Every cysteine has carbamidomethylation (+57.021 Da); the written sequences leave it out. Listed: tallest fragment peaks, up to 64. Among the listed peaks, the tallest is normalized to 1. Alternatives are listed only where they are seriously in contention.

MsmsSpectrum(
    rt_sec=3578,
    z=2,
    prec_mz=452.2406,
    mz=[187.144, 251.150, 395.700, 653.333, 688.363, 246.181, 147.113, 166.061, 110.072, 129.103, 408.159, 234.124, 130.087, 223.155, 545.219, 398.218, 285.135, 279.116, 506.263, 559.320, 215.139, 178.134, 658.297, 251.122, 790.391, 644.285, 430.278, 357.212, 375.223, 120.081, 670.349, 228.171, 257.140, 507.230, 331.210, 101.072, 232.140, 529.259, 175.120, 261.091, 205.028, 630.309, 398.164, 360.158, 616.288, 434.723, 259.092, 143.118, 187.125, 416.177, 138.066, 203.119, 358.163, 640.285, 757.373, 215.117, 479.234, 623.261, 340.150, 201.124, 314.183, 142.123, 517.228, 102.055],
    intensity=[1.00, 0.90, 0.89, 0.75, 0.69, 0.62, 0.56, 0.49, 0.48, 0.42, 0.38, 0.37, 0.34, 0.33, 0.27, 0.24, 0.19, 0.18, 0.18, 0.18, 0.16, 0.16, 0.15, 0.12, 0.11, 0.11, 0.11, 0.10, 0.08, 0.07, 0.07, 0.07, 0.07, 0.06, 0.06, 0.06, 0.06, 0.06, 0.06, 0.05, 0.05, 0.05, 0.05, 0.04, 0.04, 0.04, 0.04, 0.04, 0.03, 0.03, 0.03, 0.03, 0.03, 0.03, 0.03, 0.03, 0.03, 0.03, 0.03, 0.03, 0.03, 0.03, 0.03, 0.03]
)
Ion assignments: 147.113: y1, 246.181: y2, 375.223: y3, 506.263: y4, 653.333: y5, 790.391: y6, 395.700: y6 2+, 251.150: b2, 398.218: b3, 529.259: b4, 658.297: b5, 757.373: b6, 129.103: y1-H2O, 130.087: y1-NH3, 228.171: y2-H2O, 357.212: y3-H2O, 640.285: b5-H2O, 223.155: a2, 630.309: a5, 251.122: FM-CO internal, 257.140: HF-CO internal, 261.091: ME internal, 279.116: FM internal, 285.135: HF internal, 360.158: MEV internal, 408.159: FME internal, 416.177: HFM internal, 507.230: FMEV internal, 545.219: HFME internal, 102.055: E immonium, 110.072: H immonium, 120.081: F immonium
ID: LHFMEVK
ID confidence: 99%
Chemical formula: C42H66N10O10S
Precursor mass error: -1.9 ppm
Share of listed intensity explained: 65%
Bond coverage: 6 of 6
From protein: Myosin-binding protein C, cardiac-type (MYBPC3, Q14896)
Species: Homo sapiens
Neutral mass: 902.467 Da
Likely interfering peptide: TIEEVVGR (2+, m/z 451.75): 175.120: y1, 215.139: b2, 232.140: y2, 331.210: y3, 430.278: y4, 559.320: y5, 688.363: y6

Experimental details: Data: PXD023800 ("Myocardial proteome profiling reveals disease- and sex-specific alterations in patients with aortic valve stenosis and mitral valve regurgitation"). Source species: Homo sapiens. Digestion of the proteins employed trypsin. The fragments were produced by HCD.